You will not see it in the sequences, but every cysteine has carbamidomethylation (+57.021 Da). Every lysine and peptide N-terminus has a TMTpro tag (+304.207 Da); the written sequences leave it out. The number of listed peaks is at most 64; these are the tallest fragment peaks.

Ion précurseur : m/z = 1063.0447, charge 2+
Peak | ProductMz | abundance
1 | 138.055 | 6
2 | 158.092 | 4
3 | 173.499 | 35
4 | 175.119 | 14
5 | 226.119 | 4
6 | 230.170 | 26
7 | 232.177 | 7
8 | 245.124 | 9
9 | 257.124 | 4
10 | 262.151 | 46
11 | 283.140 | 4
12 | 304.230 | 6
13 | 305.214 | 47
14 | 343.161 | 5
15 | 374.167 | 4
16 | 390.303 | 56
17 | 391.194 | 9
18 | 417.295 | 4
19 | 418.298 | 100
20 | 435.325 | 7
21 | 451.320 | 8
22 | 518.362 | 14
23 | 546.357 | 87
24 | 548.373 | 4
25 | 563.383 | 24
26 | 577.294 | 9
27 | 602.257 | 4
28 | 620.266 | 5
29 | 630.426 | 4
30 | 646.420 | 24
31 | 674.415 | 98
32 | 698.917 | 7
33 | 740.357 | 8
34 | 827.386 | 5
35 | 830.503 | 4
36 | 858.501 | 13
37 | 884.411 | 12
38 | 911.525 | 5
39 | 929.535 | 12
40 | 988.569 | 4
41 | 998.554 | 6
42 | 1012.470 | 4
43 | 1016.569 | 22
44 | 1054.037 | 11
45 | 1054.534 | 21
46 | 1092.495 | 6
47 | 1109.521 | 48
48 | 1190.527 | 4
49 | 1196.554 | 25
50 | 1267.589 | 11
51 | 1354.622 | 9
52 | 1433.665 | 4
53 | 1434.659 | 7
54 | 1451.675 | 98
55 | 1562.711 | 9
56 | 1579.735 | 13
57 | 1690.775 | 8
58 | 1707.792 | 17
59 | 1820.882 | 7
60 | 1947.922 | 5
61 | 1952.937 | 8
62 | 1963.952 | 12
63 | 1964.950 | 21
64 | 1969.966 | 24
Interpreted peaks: 175.119 y1 +R; 262.151 y2 +S; 391.194 y3 +E; 577.294 y5 +SV; 740.357 y6 +Y; 827.386 y7 +S; 884.411 y8 +G; 1012.470 y9 +Q; 1109.521 y10 +P; 1196.554 y11 +S; 1267.589 y12 +A; 1354.622 y13 +S; 1451.675 y14 +P; 1579.735 y15 +Q; 1707.792 y16 +Q; 418.298 b1 +L; 546.357 b2 +Q; 674.415 b3 +Q; 858.501 b5 +PS; 929.535 b6 +A; 1016.569 b7 +S; 158.092 y1-NH3; 245.124 y2-NH3; 374.167 y3-NH3; 1092.495 y10-NH3; 1433.665 y14-H2O; 1434.659 y14-NH3; 1562.711 y15-NH3; 1690.775 y16-NH3; 911.525 b6-H2O; 998.554 b7-H2O; 390.303 a1; 518.362 a2; 646.420 a3; 830.503 a5; 988.569 a7; 1054.037 parent-H2O++; 1054.534 parent-NH3++; 226.119 int QP; 257.124 int QQ; 283.140 int PQG; 343.161 int PSAS; 620.266 int PQGSYS; 305.214 cleaved tag
Peptide call: LQQPSASPQGSYSVESR
Estimated confidence: 99%
Mods: only the fixed ones
Calculated mass: 2124.0772 Da
Share of listed intensity explained: 81%
Backbone bonds with an ion: 15 of 16
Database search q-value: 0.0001
Protein match: Ribosomal protein S6 kinase delta-1 (Rps6kc1, A0A0G2KB60)
Location: 442-458
Species: Rattus norvegicus

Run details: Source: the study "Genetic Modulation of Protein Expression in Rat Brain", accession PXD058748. The material is from Rattus norvegicus. Sample conditions: material: whole brain. The digest was prepared with trypsin. Acquisition details: instrument Orbitrap Fusion, fragmentation HCD.